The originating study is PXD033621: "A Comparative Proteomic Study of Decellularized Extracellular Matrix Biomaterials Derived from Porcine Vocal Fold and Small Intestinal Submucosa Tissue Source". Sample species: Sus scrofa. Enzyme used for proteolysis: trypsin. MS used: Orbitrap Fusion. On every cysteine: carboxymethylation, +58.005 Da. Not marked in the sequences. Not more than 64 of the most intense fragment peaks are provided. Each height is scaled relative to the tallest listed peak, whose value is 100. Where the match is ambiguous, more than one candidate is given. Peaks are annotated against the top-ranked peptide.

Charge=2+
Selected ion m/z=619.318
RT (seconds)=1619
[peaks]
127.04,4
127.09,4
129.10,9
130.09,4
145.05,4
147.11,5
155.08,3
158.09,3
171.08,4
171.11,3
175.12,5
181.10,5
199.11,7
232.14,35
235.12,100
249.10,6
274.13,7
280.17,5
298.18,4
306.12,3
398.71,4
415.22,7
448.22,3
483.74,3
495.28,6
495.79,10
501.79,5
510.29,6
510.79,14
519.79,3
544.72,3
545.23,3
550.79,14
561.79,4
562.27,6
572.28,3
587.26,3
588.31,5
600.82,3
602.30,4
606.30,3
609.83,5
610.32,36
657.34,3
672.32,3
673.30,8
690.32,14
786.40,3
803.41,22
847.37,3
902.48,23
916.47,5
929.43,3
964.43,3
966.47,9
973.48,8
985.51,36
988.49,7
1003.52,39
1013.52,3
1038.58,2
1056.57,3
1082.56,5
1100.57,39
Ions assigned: 175.12 y1 +R, 232.14 y2 +G, 448.22 y4 +TD, 562.27 y5 +N, 690.32 y6 +Q, 803.41 y7 +L, 902.48 y8 +V, 1003.52 y9 +T, 1100.57 y10 +P, 550.79 y10++, 235.12 b2 +HP, 158.09 y1-NH3, 545.23 y5-NH3, 672.32 y6-H2O, 673.30 y6-NH3, 985.51 y9-H2O, 1082.56 y10-H2O, 988.49 b9-H2O, 610.32 p-H2O++, 171.11 internal PT-CO, 181.10 internal PT-H2O, 199.11 internal PT, 280.17 internal PTV-H2O, 298.18 internal PTV
What it could be:
1) HPTVLQNTDGR - 0.99
Chemical formula: C51H84N18O18 | Calculated mass: 1236.6211 Da | Share of listed intensity explained: 70% | Backbone bonds with an ion: 9 of 10 | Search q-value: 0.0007 | Neutral mass: 1236.621 Da | Stretches of unproven order: T8-D9